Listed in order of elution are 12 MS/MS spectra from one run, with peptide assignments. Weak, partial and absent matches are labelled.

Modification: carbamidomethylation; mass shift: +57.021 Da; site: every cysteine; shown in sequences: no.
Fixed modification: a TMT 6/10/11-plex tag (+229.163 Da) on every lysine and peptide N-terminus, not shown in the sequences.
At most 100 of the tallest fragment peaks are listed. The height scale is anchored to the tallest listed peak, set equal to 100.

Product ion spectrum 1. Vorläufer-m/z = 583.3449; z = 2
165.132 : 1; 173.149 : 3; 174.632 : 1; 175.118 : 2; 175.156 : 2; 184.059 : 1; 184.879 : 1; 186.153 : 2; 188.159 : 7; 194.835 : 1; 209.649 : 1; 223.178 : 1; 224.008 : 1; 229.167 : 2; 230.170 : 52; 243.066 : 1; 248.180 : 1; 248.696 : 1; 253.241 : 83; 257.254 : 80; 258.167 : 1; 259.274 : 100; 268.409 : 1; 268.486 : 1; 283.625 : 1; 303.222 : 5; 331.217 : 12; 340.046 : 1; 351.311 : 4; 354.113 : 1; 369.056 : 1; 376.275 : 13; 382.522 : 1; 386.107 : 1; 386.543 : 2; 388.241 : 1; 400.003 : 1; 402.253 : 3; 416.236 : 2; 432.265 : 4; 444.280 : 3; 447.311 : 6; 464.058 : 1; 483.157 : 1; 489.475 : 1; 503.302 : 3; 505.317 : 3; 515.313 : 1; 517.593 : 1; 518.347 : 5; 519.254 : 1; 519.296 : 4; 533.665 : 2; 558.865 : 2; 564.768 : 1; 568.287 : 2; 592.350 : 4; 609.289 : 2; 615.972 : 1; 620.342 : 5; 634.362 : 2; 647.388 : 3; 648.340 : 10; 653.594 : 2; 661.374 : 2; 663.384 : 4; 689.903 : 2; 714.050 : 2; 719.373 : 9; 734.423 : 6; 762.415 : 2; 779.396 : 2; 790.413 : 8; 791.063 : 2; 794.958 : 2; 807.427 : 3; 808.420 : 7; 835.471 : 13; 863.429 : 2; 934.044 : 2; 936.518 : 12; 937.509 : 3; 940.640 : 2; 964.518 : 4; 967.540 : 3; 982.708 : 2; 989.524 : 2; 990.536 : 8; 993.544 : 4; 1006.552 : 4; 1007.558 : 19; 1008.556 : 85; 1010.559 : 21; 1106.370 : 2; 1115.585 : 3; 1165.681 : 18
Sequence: TTSEAAK (confidence 0.80)
Peak annotations: 230.170 -> cleaved tag | 303.222 -> a1 | 331.217 -> b1 | 376.275 -> y1 | 432.265 -> b2 | 447.311 -> y2 | 518.347 -> y3 | 519.296 -> b3 | 620.342 -> a4 | 647.388 -> y4 | 648.340 -> b4 | 719.373 -> b5 | 734.423 -> y5 | 762.415 -> a6 | 790.413 -> b6 | 835.471 -> y6 | 1165.681 -> precursor

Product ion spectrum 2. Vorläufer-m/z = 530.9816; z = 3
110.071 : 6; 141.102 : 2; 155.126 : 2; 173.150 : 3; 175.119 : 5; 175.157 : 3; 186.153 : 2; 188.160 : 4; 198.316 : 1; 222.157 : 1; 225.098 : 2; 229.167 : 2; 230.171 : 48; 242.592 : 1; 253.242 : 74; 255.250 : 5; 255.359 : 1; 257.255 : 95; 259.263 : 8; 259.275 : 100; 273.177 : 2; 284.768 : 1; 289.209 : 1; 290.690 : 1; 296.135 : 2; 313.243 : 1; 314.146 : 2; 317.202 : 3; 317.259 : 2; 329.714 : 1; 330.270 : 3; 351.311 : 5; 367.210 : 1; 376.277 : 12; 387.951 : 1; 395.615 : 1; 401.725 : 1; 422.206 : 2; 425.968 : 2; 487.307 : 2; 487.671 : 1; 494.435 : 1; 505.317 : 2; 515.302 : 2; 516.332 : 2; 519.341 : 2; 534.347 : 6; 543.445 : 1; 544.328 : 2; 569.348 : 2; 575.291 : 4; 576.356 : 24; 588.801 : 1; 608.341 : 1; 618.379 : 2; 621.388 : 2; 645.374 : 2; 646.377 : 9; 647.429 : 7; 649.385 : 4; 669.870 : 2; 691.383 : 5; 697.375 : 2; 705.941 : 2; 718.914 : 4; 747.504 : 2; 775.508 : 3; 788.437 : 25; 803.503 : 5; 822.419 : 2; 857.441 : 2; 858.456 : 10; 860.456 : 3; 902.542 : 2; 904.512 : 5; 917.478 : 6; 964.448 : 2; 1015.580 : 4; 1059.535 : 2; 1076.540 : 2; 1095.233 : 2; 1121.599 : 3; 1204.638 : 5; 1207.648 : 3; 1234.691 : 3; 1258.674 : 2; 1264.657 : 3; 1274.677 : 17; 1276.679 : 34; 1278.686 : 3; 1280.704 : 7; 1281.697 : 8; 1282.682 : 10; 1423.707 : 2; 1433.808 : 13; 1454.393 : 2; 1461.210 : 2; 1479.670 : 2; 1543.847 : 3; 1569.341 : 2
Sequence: SKEPDAEK (confidence 0.90)
Precursor mass error: -0.2 ppm
Order not shown by the fragments: none
Peak annotations: 230.171 -> cleaved tag | 289.209 -> a1 | 317.202 -> b1 | 376.277 -> y1 | 487.307 -> y2-H2O | 505.317 -> y2 | 576.356 -> y3 | 608.341 -> b7(2+) | 691.383 -> y4 | 775.508 -> a3 | 788.437 -> y5 | 803.503 -> b3 | 917.478 -> y6 | 1015.580 -> b5

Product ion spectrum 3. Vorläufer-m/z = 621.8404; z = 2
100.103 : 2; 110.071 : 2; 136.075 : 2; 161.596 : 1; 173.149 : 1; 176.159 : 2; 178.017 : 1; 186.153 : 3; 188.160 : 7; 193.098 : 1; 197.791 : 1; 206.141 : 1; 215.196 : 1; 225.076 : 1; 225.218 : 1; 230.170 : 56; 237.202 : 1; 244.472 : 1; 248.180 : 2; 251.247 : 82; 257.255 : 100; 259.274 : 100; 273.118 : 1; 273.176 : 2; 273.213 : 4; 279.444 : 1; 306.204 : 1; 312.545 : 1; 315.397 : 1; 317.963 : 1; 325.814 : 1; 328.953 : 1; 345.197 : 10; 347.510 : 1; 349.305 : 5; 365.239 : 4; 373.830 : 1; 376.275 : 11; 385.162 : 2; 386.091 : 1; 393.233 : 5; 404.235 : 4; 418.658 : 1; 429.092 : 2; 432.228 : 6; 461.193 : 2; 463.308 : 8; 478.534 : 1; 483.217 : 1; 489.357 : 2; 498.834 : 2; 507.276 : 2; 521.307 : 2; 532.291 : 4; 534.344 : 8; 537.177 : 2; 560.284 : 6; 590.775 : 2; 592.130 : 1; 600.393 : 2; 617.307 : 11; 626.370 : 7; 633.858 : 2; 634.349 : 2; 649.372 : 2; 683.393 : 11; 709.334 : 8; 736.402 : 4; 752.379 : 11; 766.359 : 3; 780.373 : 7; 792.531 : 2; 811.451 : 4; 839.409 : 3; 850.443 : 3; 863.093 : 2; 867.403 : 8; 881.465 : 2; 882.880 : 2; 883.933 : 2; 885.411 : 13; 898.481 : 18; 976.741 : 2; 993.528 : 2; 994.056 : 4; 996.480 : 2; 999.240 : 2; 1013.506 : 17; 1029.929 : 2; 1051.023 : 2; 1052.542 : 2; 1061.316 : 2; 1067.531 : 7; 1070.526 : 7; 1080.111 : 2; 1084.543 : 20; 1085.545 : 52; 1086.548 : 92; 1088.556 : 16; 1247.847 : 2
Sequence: YNSDGTK (confidence 0.75)
Peak annotations: 136.075 -> imm Y | 230.170 -> cleaved tag | 365.239 -> a1 | 376.275 -> y1 | 393.233 -> b1 | 507.276 -> b2 | 534.344 -> y3 | 649.372 -> y4 | 709.334 -> b4 | 736.402 -> y5 | 766.359 -> b5 | 839.409 -> a6 | 850.443 -> y6 | 867.403 -> b6

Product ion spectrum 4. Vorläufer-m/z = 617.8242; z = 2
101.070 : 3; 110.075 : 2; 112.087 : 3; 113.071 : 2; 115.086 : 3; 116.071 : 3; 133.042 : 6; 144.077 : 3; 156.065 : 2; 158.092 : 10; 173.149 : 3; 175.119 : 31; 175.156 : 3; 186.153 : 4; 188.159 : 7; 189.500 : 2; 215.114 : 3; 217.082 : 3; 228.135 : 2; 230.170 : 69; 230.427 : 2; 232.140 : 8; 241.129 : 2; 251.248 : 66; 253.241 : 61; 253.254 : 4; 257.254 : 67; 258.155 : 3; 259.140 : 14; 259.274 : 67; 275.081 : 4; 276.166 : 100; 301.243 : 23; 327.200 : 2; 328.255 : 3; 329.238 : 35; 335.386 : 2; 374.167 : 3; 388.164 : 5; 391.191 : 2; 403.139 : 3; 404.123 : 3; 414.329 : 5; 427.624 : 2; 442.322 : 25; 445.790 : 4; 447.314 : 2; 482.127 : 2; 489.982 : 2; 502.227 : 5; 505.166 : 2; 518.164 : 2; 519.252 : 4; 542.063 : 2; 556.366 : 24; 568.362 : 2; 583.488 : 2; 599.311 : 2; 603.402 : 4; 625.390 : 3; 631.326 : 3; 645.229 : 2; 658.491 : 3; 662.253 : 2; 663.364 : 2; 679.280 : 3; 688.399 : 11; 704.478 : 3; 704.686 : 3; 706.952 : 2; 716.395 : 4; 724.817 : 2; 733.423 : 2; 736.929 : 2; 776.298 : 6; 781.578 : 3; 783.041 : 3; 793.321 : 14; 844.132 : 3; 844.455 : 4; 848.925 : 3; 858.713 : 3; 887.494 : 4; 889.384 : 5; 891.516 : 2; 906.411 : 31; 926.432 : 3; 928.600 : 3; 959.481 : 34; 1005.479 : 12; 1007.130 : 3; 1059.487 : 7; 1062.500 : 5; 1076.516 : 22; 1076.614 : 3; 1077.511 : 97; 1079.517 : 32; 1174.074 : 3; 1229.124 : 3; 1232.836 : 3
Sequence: not identified

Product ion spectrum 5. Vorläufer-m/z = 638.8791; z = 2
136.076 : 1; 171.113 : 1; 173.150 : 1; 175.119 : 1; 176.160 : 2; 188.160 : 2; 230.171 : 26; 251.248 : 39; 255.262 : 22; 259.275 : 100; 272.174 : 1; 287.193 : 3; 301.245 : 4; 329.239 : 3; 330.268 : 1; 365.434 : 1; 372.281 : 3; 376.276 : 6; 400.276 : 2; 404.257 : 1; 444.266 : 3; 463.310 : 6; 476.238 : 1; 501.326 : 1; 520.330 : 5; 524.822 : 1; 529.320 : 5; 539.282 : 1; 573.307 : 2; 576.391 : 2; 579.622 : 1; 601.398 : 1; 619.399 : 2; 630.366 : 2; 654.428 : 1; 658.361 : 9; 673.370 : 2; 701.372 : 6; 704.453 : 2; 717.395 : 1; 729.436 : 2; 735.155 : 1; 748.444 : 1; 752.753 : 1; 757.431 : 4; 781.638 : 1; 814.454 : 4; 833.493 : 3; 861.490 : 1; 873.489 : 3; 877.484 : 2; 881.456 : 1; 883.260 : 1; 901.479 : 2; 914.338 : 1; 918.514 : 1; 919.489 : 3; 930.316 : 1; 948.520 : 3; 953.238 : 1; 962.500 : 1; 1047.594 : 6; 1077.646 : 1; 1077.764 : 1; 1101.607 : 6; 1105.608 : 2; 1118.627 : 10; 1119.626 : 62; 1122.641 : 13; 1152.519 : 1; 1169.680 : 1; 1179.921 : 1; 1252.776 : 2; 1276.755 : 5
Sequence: VDEQISK (confidence 0.75)
Peak annotations: 230.171 -> cleaved tag | 301.245 -> a1 | 329.239 -> b1 | 376.276 -> y1 | 444.266 -> b2 | 463.310 -> y2 | 573.307 -> b3 | 576.391 -> y3 | 630.366 -> precursor-NH3(2+) | 673.370 -> a4 | 701.372 -> b4 | 704.453 -> y4 | 814.454 -> b5 | 833.493 -> y5 | 873.489 -> a6 | 901.479 -> b6 | 948.520 -> y6 | 1276.755 -> precursor

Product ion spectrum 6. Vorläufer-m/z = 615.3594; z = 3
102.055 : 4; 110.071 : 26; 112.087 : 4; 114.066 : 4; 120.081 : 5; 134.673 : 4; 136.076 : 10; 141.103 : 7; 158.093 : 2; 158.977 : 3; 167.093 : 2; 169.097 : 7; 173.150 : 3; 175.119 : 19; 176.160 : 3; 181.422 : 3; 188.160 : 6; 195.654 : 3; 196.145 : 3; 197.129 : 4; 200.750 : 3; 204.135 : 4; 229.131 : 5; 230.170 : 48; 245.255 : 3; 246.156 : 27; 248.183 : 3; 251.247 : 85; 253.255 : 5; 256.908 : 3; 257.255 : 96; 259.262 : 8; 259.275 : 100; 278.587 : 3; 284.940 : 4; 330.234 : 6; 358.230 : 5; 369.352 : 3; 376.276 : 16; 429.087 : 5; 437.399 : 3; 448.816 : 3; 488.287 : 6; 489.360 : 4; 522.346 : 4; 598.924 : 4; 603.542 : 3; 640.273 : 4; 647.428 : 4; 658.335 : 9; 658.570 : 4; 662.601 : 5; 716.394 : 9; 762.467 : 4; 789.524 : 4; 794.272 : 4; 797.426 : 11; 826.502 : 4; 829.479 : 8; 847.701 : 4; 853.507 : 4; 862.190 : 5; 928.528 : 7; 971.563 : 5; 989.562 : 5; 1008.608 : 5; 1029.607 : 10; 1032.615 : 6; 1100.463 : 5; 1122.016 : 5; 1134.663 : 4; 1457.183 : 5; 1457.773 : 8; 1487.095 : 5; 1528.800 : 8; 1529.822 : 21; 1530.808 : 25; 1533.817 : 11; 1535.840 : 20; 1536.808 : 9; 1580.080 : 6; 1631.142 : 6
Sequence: QNADKIVELEAR (confidence 0.90)
Precursor mass error: -0.3 ppm
Order not shown by the fragments: N2-D4, V7-E8, L9-E10
Peak annotations: 102.055 -> imm E | 112.087 -> imm R-NH3 | 158.093 -> y1-NH3 | 175.119 -> y1 | 229.131 -> y2-NH3 | 230.170 -> cleaved tag | 246.156 -> y2 | 330.234 -> a1 | 358.230 -> b1 | 488.287 -> y4 | 658.335 -> b4 | 716.394 -> y6 | 829.479 -> y7

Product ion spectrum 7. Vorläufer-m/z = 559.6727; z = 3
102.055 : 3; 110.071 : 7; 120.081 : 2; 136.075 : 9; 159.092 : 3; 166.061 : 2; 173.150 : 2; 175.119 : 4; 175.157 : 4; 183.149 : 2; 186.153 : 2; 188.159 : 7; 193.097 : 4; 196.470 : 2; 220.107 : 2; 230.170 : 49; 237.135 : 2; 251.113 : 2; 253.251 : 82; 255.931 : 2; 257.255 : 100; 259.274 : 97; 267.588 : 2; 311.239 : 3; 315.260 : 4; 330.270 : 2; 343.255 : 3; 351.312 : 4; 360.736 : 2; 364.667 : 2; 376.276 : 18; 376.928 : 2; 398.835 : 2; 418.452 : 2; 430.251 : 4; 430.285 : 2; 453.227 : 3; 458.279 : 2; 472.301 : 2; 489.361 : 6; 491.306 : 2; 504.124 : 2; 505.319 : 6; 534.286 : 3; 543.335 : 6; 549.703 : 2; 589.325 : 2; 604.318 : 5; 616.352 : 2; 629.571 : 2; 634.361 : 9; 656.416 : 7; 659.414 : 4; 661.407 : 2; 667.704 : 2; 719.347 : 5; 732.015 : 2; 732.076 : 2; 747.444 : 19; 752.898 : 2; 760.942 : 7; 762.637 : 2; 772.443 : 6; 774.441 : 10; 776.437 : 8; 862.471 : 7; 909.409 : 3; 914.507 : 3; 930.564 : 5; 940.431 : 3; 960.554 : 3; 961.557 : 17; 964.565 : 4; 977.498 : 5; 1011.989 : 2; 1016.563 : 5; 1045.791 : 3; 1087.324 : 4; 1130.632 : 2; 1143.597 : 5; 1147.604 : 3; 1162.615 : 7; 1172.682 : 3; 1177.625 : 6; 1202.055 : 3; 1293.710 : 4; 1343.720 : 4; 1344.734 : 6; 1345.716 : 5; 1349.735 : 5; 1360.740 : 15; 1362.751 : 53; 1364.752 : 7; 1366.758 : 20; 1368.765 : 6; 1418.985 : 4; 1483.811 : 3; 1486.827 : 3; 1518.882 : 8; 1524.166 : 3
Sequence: unknown

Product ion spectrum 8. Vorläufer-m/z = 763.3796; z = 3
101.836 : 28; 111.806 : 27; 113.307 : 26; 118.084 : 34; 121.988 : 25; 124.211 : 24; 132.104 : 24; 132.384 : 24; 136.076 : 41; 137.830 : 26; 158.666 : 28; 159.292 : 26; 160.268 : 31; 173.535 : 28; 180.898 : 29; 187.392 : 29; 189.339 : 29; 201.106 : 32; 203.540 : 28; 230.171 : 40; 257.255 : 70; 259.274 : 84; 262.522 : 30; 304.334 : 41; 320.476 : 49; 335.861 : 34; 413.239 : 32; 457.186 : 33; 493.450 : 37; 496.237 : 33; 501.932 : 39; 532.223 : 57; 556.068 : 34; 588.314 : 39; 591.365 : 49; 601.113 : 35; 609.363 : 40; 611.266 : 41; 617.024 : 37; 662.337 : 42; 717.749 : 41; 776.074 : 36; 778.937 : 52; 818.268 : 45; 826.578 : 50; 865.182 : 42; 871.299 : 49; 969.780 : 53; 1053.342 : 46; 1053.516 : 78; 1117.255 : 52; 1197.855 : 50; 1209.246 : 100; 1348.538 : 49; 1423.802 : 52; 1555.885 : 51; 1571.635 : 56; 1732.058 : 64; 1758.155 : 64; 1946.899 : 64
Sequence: ETAMLYDPMESAETNK (confidence 0.40)
Peak annotations: 136.076 -> imm Y | 230.171 -> cleaved tag | 591.365 -> y3 | 662.337 -> b4 | 1053.516 -> b7

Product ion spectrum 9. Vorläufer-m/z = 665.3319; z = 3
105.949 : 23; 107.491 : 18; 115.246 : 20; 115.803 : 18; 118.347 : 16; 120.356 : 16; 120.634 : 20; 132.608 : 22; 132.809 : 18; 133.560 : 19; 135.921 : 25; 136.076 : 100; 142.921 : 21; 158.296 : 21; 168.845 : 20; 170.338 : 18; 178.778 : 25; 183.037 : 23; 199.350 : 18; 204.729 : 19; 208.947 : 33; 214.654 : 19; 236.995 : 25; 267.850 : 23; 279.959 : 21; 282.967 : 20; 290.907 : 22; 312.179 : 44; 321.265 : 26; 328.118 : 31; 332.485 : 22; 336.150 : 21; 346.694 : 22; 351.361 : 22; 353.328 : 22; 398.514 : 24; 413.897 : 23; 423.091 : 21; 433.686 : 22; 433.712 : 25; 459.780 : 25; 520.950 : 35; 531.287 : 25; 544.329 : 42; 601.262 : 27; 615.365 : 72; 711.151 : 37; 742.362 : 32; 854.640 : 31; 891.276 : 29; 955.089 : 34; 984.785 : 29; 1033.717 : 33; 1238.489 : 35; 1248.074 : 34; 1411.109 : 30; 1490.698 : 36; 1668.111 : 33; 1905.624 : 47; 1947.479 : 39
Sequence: SINAYVDLFDEADHR (confidence 0.25)
Peak annotations: 136.076 -> imm Y | 312.179 -> y2 | 544.329 -> b3 | 615.365 -> b4

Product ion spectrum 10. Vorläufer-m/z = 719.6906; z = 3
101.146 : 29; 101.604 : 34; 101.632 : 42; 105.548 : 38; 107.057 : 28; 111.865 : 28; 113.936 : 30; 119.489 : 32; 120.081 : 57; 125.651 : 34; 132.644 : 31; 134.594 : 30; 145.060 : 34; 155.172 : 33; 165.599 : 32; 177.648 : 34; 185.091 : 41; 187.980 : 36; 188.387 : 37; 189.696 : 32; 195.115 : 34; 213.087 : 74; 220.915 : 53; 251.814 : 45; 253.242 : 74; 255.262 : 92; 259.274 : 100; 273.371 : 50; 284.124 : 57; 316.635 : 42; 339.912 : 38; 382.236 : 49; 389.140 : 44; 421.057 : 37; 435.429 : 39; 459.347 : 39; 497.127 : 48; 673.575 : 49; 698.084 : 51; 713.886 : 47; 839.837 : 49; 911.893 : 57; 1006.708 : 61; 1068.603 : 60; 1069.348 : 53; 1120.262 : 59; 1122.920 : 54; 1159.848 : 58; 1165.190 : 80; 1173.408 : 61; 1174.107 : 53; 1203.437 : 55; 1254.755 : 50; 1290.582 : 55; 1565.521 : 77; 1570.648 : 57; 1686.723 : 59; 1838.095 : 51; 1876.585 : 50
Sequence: no peptide assigned

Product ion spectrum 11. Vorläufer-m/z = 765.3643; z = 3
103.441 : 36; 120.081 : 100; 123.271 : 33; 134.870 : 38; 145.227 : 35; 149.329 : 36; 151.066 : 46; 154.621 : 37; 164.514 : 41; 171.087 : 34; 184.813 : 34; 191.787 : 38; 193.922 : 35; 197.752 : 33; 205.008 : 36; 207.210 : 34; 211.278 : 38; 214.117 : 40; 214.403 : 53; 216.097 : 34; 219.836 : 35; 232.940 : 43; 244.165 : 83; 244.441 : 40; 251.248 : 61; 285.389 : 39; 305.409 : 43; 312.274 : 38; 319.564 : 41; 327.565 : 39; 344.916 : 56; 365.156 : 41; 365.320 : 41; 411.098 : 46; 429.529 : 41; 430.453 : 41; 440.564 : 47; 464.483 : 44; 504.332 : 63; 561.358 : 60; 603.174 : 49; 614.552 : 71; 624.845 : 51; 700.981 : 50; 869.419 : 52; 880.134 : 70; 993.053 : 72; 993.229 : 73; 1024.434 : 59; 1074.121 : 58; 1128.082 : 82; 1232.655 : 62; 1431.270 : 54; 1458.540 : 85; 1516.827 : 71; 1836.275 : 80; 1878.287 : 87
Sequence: unassigned

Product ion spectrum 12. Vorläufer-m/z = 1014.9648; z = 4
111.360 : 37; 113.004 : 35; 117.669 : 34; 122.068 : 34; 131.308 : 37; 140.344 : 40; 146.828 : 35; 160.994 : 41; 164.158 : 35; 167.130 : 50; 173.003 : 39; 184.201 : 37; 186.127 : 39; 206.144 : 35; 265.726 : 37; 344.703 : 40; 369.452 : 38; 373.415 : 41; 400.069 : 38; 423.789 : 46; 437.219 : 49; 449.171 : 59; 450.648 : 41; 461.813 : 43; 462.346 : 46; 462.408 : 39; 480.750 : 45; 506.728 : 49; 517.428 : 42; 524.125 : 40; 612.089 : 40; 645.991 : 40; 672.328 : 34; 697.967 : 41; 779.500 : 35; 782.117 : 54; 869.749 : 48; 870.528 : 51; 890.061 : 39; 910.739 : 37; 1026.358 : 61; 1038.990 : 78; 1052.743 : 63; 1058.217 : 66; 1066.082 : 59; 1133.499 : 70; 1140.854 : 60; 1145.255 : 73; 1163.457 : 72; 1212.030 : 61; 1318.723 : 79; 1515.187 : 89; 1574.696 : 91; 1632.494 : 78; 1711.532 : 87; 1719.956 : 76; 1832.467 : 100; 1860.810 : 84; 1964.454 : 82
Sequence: unknown

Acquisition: This sample is of Mytilus galloprovincialis origin. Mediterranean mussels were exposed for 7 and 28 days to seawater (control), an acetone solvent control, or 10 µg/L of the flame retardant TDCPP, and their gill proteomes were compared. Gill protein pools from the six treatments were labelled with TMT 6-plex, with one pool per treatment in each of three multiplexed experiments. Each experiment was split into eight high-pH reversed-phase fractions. Gill proteins extracted in urea/thiourea/CHAPS, pooled (4 gills), acetone-precipitated, reduced, alkylated, trypsin-digested, TMT6plex-labelled, high-pH reversed-phase fractionated (8 fractions); nanoLC-MS/MS on an LTQ Orbitrap Elite. Experimental condition: run type: fraction series; material: gills; mixed conditions: control, solvent control (acetone) and TDCPP 10 µg/L at 7 and 28 days; extract: high pH reversed-phase peptide fraction; fraction: fraction 3. Cleaved with trypsin. Data acquired on LTQ Orbitrap Elite.